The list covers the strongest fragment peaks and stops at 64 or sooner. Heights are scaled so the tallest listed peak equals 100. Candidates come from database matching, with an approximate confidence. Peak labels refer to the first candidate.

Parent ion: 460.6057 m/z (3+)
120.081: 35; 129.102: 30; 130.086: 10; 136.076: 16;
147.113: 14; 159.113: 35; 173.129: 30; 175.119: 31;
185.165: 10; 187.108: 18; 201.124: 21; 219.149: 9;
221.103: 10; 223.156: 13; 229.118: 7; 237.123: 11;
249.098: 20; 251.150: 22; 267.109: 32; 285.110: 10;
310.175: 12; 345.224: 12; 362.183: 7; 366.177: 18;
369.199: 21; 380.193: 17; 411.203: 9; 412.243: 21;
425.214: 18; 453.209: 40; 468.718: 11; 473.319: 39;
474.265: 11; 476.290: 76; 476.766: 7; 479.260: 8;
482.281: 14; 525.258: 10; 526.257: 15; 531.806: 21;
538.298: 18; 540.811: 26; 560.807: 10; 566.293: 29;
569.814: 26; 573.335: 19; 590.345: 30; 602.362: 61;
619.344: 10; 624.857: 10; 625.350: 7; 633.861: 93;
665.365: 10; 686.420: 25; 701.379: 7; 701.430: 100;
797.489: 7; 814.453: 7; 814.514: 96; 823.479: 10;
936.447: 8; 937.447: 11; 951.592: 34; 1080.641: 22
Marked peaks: 147.113 (y1), 473.319 (y4), 602.362 (y5), 701.430 (y6), 814.514 (y7), 476.290 (y8++), 540.811 (y9++), 590.345 (y10++), 633.861 (y11++), 201.124 (b2), 566.293 (b5), 129.102 (y1-H2O), 130.086 (y1-NH3), 797.489 (y7-NH3), 531.806 (y9-H2O++), 624.857 (y11-H2O++), 625.350 (y11-NH3++), 173.129 (a2), 538.298 (a5), 159.113 (internal SV-CO), 187.108 (internal SV), 223.156 (internal HL-CO), 229.118 (internal VE), 249.098 (internal EH-H2O), 251.150 (internal HL), 267.109 (internal EH), 362.183 (internal EHL-H2O), 366.177 (internal VEH), 380.193 (internal EHL), 453.209 (internal SVEH), 479.260 (internal VEHL)
Shortlist:
- ISVEHLVEGLRK [0.99]
Molecular formula: C61H106N18O18
Error: +1.5 ppm
Source protein: Secretoglobin family 3A member 2 (SCGB3A2, Q96PL1)
Position in protein: 58-69
Protein's organism: Homo sapiens
Order not fixed by the main ion series: G9-R11

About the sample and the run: Sample: Homo sapiens. The sample: clinical group: histologically normal; time: fetal; material: gut; extract: basic reversed-phase peptide fractionation; method: basic reversed-phase fractionation, LTQ Orbitrap Elite; fraction: 02. Spectra were acquired by HCD fragmentation.